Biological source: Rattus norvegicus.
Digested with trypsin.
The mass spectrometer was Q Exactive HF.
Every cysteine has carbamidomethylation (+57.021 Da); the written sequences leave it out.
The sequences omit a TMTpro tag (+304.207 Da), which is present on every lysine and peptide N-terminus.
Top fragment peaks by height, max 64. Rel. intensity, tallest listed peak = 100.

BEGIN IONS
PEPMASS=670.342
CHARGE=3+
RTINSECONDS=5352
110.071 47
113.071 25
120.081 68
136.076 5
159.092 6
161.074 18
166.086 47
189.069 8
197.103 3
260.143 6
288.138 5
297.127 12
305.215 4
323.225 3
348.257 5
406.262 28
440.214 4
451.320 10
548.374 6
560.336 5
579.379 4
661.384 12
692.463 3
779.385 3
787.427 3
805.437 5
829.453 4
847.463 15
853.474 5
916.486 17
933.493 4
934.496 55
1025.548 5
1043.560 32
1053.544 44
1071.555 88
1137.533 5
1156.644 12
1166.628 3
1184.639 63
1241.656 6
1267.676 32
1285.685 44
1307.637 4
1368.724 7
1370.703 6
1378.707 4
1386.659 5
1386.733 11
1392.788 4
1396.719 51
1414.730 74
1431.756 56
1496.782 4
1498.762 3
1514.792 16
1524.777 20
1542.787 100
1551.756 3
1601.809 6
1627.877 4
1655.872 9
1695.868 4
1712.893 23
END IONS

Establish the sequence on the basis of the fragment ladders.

Precursor record: m/z 670.342 | charge 3+ | neutral mass 2008.004 Da.

b ions, from the N-terminus, starting at a proton (1.007):
b1 406.262: +405.255 = T with the terminal +304.21
b3 560.336: +154.074 = a gap, perhaps G + P
b4 661.384: +101.048 = T
b5 847.463: +186.079 = W
b6 934.496: +87.033 = S
b7 1071.555: +137.059 = H
b8 1184.639: +113.084 = L/I
b9 1285.685: +101.046 = T
b10 1414.730: +129.045 = E
b11 1542.787: +128.057 = Q
b12 1655.872: +113.085 = L/I
b13 1712.893: +57.021 = G
Difference between MH+ less water and the last b ion: 278.11 = a gap, perhaps D + Y, or F + M

These singly charged ions give only part of the sequence: T(154.074 Da)TWSHLTEQLG(278.11 Da). Leu and Ile weigh the same, so both are written L.

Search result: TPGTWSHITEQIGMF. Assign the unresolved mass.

PG weighs 154.074, for the gap of 154.074.
MF weighs 278.109, for the gap of 278.11.
The peptide's calculated mass is 2008.005 Da.

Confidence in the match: 99%
Peak annotations: imm H = 110.071, imm F = 120.081, imm W = 159.092, GM-CO internal = 161.074, y1+ = 166.086, GM internal = 189.069, y2+ = 297.127, cleaved tag = 305.215, b1+ = 406.262, b3+ = 560.336, b4+ = 661.384, b5-H2O+ = 829.453, b5+ = 847.463, b6-H2O+ = 916.486, b6+ = 934.496, a7+ = 1043.560, b7-H2O+ = 1053.544, b7+ = 1071.555, a8+ = 1156.644, b8-H2O+ = 1166.628, b8+ = 1184.639, b9-H2O+ = 1267.676, b9+ = 1285.685, a10+ = 1386.733, b10-H2O+ = 1396.719, b10+ = 1414.730, a11+ = 1514.792, b11-H2O+ = 1524.777, b11+ = 1542.787, a12+ = 1627.877, b12+ = 1655.872, b13-NH3+ = 1695.868, b13+ = 1712.893